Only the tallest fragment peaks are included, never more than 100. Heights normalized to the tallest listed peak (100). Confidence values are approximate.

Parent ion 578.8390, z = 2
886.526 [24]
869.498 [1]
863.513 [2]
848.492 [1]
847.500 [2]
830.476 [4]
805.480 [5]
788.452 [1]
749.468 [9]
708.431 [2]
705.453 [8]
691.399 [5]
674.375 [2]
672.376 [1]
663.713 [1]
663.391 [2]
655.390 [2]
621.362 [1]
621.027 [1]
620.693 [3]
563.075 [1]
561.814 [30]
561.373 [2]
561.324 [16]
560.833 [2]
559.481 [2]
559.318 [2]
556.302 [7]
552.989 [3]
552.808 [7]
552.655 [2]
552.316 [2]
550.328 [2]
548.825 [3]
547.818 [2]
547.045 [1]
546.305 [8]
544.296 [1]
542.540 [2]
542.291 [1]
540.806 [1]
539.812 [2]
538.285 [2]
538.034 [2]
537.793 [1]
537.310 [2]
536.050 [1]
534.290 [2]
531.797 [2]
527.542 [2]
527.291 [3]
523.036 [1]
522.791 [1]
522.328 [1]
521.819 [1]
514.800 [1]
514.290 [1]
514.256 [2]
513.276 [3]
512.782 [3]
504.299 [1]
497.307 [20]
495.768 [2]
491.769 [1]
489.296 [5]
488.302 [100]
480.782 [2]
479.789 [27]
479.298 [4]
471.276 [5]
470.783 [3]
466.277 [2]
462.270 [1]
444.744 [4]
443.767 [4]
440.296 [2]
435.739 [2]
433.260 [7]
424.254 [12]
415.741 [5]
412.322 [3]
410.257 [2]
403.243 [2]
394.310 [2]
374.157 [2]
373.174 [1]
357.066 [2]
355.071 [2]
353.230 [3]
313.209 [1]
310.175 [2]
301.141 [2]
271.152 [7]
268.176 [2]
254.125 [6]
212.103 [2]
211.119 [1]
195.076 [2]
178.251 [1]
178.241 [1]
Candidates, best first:
#1 NRHGLIRKY 0.99
PTMs: none
Intensity explained: 47%
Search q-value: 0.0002
Protein match: Small ribosomal subunit protein uS14 (RPS29, P62273)
Location: 26-34
Neutral mass: 1155.663 Da
Order not fixed by the main ion series: G4-I6
Ion assignments: b2-17 254.125, b2 271.152, y2 310.175, b7-17(2+) 415.741, b7(2+) 424.254, internal GLIR 440.296, y7(2+) 443.767, y3 466.277, b8-18(2+) 479.298, b8-17(2+) 479.789, b8(2+) 488.302, y8(2+) 521.819, b6-17 674.375, b6 691.399, y6 749.468, b7-17 830.476, b7 847.500, y7-17 869.498, y7 886.526

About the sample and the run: organism=Homo sapiens. Recorded for this sample: material: CD34-enriched hematopoietic progenitor cells from mobilized blood; clinical group: benign (no hematological malignancy); extract: HLA class I peptides (W6/32 immunoaffinity); method: nano-LC-MS/MS, Orbitrap Fusion Lumos, CID, positive. No protease step here; the peptides were measured undigested. Peptide fragmentation: CID.